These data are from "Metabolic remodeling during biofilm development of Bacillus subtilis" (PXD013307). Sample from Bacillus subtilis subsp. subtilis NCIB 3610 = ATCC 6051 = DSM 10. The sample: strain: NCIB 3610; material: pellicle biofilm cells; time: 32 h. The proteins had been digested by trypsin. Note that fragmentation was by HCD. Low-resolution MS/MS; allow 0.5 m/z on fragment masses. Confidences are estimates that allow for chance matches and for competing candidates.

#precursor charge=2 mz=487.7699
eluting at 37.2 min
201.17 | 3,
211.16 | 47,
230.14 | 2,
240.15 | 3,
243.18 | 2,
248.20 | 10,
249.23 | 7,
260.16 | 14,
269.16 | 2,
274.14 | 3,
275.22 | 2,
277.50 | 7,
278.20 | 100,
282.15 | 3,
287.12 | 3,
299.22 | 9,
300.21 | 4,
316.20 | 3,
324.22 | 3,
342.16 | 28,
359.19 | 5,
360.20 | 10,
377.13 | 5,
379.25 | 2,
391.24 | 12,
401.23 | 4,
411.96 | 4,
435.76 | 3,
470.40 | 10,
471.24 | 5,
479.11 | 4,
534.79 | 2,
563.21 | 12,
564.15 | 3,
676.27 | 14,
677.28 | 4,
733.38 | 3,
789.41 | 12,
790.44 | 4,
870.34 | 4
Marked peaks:
  248.20 y2 +TK
  377.13 y3 +E
  563.21 y4 +W
  676.27 y5 +L
  789.41 y6 +L
  299.22 b3 +NAL
  230.14 y2-H2O
  359.19 y3-H2O
  360.20 y3-NH3
  564.15 y4 iso1
  677.28 y5 iso1
  790.44 y6 iso1
Top candidate: NALLWETK - 99%
Modifications: none
Formula: C45H71N11O13
Mass error: +2.0 ppm
Explained intensity: 24%
Cleavages seen: 5 of 7
From protein: Transcription antiterminator LicT (licT, P39805)
Protein positions: 116-123
Organism: Bacillus subtilis
Precursor neutral mass: 973.525 Da